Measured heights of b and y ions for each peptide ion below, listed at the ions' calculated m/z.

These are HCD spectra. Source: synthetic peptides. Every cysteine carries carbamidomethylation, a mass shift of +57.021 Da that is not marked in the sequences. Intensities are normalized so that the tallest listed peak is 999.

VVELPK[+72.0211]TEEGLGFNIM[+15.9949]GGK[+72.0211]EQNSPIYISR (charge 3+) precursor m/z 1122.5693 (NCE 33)
Masse 175.119, Int. 999 <y1>
Masse 328.187, Int. 514 <b3>
Masse 1206.611, Int. 500 <y10>
Masse 748.435, Int. 440 <y6>
Masse 199.144, Int. 372 <b2>
Masse 1520.770, Int. 351 <y13>
Masse 375.235, Int. 326 <y3>
Masse 262.151, Int. 287 <y2>
Masse 1106.557, Int. 250 <y19++>
Masse 835.467, Int. 240 <y7>
Masse 1077.569, Int. 228 <y9>
Masse 1667.806, Int. 191 <y14>
Masse 538.298, Int. 170 <y4>

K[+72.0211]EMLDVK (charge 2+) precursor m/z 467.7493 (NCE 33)
Masse 246.181, Int. 999 <y2>
Masse 147.113, Int. 821 <y1>
Masse 330.166, Int. 633 <b2>
Masse 605.333, Int. 429 <y5>
Masse 461.206, Int. 399 <b3>
Masse 734.375, Int. 280 <y6>
Masse 361.208, Int. 187 <y3>
Masse 474.292, Int. 130 <y4>
Masse 689.317, Int. 121 <b5>
Masse 574.291, Int. 55 <b4>
Masse 303.170, Int. 49 <y5++>

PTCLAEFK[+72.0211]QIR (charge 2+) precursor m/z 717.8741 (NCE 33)
Masse 963.526, Int. 999 <y7>
Masse 892.489, Int. 547 <y6>
Masse 1076.610, Int. 481 <y8>
Masse 175.119, Int. 362 <y1>
Masse 763.446, Int. 315 <y5>
Masse 199.108, Int. 199 <b2>
Masse 616.378, Int. 138 <y4>
Masse 416.262, Int. 67 <y3>
Masse 288.203, Int. 65 <y2>
Masse 359.138, Int. 31 <b3>

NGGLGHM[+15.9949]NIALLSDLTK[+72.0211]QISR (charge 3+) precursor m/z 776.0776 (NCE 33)
Masse 1119.600, Int. 999 <y9>
Masse 804.457, Int. 510 <y6>
Masse 703.410, Int. 424 <y5>
Masse 981.457, Int. 419 <b10>
Masse 1032.568, Int. 363 <y8>
Masse 1232.684, Int. 350 <y10>
Masse 1094.541, Int. 341 <b11>
Masse 917.541, Int. 331 <y7>
Masse 262.151, Int. 300 <y2>
Masse 175.119, Int. 249 <y1>
Masse 455.714, Int. 246 <b9++>
Masse 491.232, Int. 231 <b10++>
Masse 503.294, Int. 216 <y4>
Masse 375.235, Int. 181 <y3>
Masse 797.336, Int. 141 <b8>
Masse 547.774, Int. 118 <b11++>
Masse 1345.769, Int. 117 <y11>
Masse 910.420, Int. 116 <b9>
Masse 1207.625, Int. 69 <b12>
Masse 229.093, Int. 68 <b3>
Masse 1409.684, Int. 67 <b14>
Masse 536.258, Int. 54 <b6>
Masse 172.072, Int. 52 <b2>
Masse 683.293, Int. 48 <b7>
Masse 705.346, Int. 45 <b14++>
Masse 402.732, Int. 37 <y6++>

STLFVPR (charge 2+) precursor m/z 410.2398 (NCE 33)
Masse 518.309, Int. 999 <y4>
Masse 631.393, Int. 561 <y5>
Masse 371.240, Int. 320 <y3>
Masse 272.172, Int. 309 <y2>
Masse 175.119, Int. 297 <y1>
Masse 189.087, Int. 157 <b2>
Masse 732.440, Int. 16 <y6>
Masse 302.171, Int. 14 <b3>

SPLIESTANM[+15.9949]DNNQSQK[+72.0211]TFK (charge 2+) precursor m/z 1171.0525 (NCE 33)
Masse 298.176, Int. 999 <b3>
Masse 185.092, Int. 325 <b2>
Masse 411.260, Int. 295 <b4>
Masse 595.345, Int. 217 <y4>
Masse 540.303, Int. 206 <b5>
Masse 395.229, Int. 202 <y3>
Masse 810.436, Int. 180 <y6>
Masse 294.181, Int. 147 <y2>
Masse 147.113, Int. 127 <y1>
Masse 1166.580, Int. 104 <y9>
Masse 723.404, Int. 94 <y5>
Masse 1052.537, Int. 74 <y8>
Masse 1281.607, Int. 64 <y10>
Masse 1542.685, Int. 57 <y12>
Masse 627.335, Int. 56 <b6>

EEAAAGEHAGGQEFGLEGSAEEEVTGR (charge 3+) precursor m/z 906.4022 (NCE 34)
Masse 1034.475, Int. 999 <y10>
Masse 1163.517, Int. 507 <y11>
Masse 819.384, Int. 310 <y7>
Masse 890.421, Int. 293 <y8>
Masse 977.453, Int. 266 <y9>
Masse 690.342, Int. 250 <y6>
Masse 1333.623, Int. 236 <y13>
Masse 259.092, Int. 200 <b2>
Masse 561.299, Int. 185 <y5>
Masse 333.188, Int. 181 <y3>
Masse 175.119, Int. 176 <y1>
Masse 432.257, Int. 134 <y4>
Masse 1237.508, Int. 118 <b13>
Masse 1441.598, Int. 116 <b15>
Masse 1108.465, Int. 115 <b12>
Masse 330.130, Int. 101 <b3>
Masse 1276.602, Int. 90 <y12>
Masse 1480.691, Int. 75 <y14>
Masse 232.140, Int. 73 <y2>
Masse 1554.682, Int. 72 <b16>
Masse 1159.020, Int. 63 <y23++>
Masse 1030.469, Int. 52 <y20++>

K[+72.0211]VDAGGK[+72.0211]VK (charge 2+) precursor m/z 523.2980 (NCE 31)
Masse 746.404, Int. 999 <y7>
Masse 631.377, Int. 212 <y6>
Masse 300.192, Int. 208 <b2>
Masse 845.473, Int. 198 <y8>
Masse 560.340, Int. 168 <y5>
Masse 415.219, Int. 135 <b3>
Masse 147.113, Int. 70 <y1>
Masse 246.181, Int. 47 <y2>
Masse 503.319, Int. 41 <y4>
Masse 600.299, Int. 40 <b6>
Masse 446.297, Int. 22 <y3>
Masse 486.256, Int. 18 <b4>
Masse 800.415, Int. 13 <b7>
Masse 543.277, Int. 6 <b5>
Masse 423.240, Int. 1 <y8++>
Masse 400.711, Int. 1 <b7++>
Masse 899.483, Int. 1 <b8>

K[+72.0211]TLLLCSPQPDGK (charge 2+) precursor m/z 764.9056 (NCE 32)
Masse 416.214, Int. 999 <y4>
Masse 415.255, Int. 909 <b3>
Masse 1001.472, Int. 643 <y9>
Masse 302.171, Int. 599 <b2>
Masse 728.357, Int. 436 <y7>
Masse 1114.556, Int. 333 <y10>
Masse 664.848, Int. 269 <y12++>
Masse 528.339, Int. 268 <b4>
Masse 641.325, Int. 260 <y6>
Masse 204.134, Int. 227 <y2>
Masse 147.113, Int. 212 <y1>
Masse 501.240, Int. 137 <y9++>
Masse 319.161, Int. 94 <y3>
Masse 557.782, Int. 47 <y10++>
Masse 1328.688, Int. 36 <y12>
Masse 641.423, Int. 33 <b5>
Masse 985.539, Int. 11 <b8>

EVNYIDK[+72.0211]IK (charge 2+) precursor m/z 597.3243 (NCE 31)
Masse 575.340, Int. 999 <y4>
Masse 688.424, Int. 912 <y5>
Masse 147.113, Int. 688 <y1>
Masse 965.530, Int. 679 <y7>
Masse 229.118, Int. 536 <b2>
Masse 851.487, Int. 355 <y6>
Masse 460.313, Int. 345 <y3>
Masse 343.161, Int. 324 <b3>
Masse 260.197, Int. 220 <y2>
Masse 506.225, Int. 101 <b4>
Masse 1047.536, Int. 39 <b8>
Masse 934.452, Int. 32 <b7>
Masse 619.309, Int. 30 <b5>

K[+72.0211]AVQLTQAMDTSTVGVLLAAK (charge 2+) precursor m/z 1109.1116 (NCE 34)
Masse 371.229, Int. 999 <b3>
Masse 272.160, Int. 703 <b2>
Masse 515.355, Int. 353 <y5>
Masse 671.445, Int. 330 <y7>
Masse 402.271, Int. 285 <y4>
Masse 499.287, Int. 220 <b4>
Masse 289.187, Int. 215 <y3>
Masse 147.113, Int. 189 <y1>
Masse 218.150, Int. 174 <y2>
Masse 1059.641, Int. 167 <y11>
Masse 1605.852, Int. 155 <y16>
Masse 1305.708, Int. 140 <y13>
Masse 1376.745, Int. 119 <y14>
Masse 1174.668, Int. 100 <y12>
Masse 958.593, Int. 83 <y10>

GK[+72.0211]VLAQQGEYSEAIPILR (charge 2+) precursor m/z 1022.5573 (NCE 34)
Masse 498.340, Int. 999 <y4>
Masse 258.145, Int. 836 <b2>
Masse 1247.663, Int. 662 <y11>
Masse 357.213, Int. 629 <b3>
Masse 1574.817, Int. 316 <y14>
Masse 1503.780, Int. 313 <y13>
Masse 1375.722, Int. 312 <y12>
Masse 1061.599, Int. 282 <y9>
Masse 898.536, Int. 214 <y8>
Masse 175.119, Int. 207 <y1>
Masse 1687.901, Int. 151 <y15>
Masse 682.461, Int. 133 <y6>
Masse 1190.642, Int. 112 <y10>
Masse 611.424, Int. 100 <y5>
Masse 541.334, Int. 98 <b5>
Masse 470.297, Int. 86 <b4>
Masse 811.504, Int. 66 <y7>
Masse 288.203, Int. 58 <y2>
Masse 1786.970, Int. 39 <y16>
Masse 822.417, Int. 29 <b15++>
Masse 669.393, Int. 28 <b6>
Masse 797.452, Int. 23 <b7>
Masse 401.287, Int. 21 <y3>
Masse 1146.579, Int. 21 <b10>

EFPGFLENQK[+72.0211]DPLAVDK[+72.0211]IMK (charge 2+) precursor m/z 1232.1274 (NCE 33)
Masse 1086.623, Int. 999 <y9>
Masse 1201.650, Int. 393 <y10>
Masse 706.380, Int. 346 <y5>
Masse 876.486, Int. 311 <y7>
Masse 805.449, Int. 273 <y6>
Masse 591.353, Int. 231 <y4>
Masse 1401.766, Int. 201 <y11>
Masse 278.153, Int. 176 <y2>
Masse 147.113, Int. 140 <y1>
Masse 1643.867, Int. 128 <y13>
Masse 1094.072, Int. 115 <y18++>
Masse 391.237, Int. 99 <y3>
Masse 1772.910, Int. 84 <y14>
Masse 578.261, Int. 76 <b5>
Masse 1529.824, Int. 44 <y12>
Masse 820.388, Int. 42 <b7>
Masse 1885.994, Int. 42 <y15>
Masse 691.345, Int. 40 <b6>
Masse 431.193, Int. 38 <b4>
Masse 277.118, Int. 32 <b2>

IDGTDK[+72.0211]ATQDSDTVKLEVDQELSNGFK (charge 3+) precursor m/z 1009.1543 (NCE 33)
Masse 1127.048, Int. 999 <y20++>
Masse 1162.566, Int. 848 <y21++>
Masse 1265.601, Int. 725 <y11>
Masse 1378.685, Int. 714 <y12>
Masse 1506.780, Int. 604 <y13>
Masse 1037.490, Int. 557 <y9>
Masse 1136.558, Int. 529 <y10>
Masse 552.278, Int. 517 <y5>
Masse 229.118, Int. 467 <b2>
Masse 465.246, Int. 386 <y4>
Masse 922.463, Int. 379 <y8>
Masse 665.362, Int. 375 <y6>
Masse 351.203, Int. 285 <y3>
Masse 1262.624, Int. 271 <y22++>
Masse 753.894, Int. 254 <y13++>
Masse 387.187, Int. 243 <b4>
Masse 502.214, Int. 235 <b5>
Masse 954.981, Int. 219 <y17++>
Masse 660.284, Int. 203 <b12++>
Masse 794.404, Int. 196 <y7>
Masse 1320.138, Int. 191 <y23++>
Masse 1012.495, Int. 190 <y18++>
Masse 147.113, Int. 177 <y1>
Masse 286.140, Int. 168 <b3>
Masse 294.181, Int. 144 <y2>
Masse 1076.524, Int. 118 <y19++>
Masse 1605.848, Int. 106 <y14>
Masse 1706.896, Int. 105 <y15>
Masse 1399.172, Int. 96 <y25++>
Masse 1456.686, Int. 93 <y26++>
Masse 1370.662, Int. 79 <y24++>
Masse 853.952, Int. 56 <y15++>